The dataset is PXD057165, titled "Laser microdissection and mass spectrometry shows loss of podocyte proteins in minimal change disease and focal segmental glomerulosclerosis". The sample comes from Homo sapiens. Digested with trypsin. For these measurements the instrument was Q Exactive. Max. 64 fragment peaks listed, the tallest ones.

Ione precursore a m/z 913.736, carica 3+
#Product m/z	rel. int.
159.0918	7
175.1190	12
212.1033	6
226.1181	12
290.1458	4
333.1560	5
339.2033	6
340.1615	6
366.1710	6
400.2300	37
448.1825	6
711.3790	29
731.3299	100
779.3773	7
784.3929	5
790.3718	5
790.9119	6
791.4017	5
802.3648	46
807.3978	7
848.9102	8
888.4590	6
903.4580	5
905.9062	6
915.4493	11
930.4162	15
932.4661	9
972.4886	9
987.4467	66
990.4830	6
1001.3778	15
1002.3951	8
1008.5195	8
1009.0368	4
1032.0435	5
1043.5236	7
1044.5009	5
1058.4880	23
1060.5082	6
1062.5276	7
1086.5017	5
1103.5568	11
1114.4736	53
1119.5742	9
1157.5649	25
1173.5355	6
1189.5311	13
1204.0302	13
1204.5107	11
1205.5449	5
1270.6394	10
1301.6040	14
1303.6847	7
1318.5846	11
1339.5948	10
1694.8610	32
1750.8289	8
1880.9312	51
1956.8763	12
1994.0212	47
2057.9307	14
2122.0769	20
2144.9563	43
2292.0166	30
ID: FGQDFSTFLEAGVEMAGQAPSQEDR with a sodium ion in place of a proton (+21.982 Da); the site is not settled (very likely, 90%)
From protein: Talin-1 (TLN1, Q9Y490) | Residues: 1274-1298 | Species: Homo sapiens | Measured neutral mass: 2738.186 Da
Annotation:
y1 175.12
y2 290.15
b3 333.16
y6^2+ 366.17
b4 448.18
y6 731.33
y7 802.36
y9 987.45
y10 1058.49
y11 1189.53
y22^2+ 1204.03
y12 1318.58
y18 1956.88
y19 2057.93
y20 2144.96
y21 2292.02